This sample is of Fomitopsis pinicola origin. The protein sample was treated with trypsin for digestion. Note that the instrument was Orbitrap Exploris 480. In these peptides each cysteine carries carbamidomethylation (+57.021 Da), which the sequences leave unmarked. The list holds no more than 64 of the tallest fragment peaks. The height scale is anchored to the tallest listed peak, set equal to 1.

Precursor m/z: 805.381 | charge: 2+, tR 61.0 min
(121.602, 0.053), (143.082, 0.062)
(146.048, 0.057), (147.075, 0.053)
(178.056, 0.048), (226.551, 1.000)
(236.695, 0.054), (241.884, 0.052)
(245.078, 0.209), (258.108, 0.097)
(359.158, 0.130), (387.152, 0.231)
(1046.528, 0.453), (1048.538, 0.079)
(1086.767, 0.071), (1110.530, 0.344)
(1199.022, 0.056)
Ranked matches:
- AADEIPSIEQYAM(+15.99)R, 90%
PTMs: oxidation on M13
Calculated monoisotopic mass: 1608.7454 Da
Matched intensity: 43%
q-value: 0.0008
Observed mass: 1608.747 Da
Ion assignments:
1110.530: y9+
143.082: b2+
258.108: b3+
387.152: b4+
1046.528: y9-CH4SO+
359.158: a4+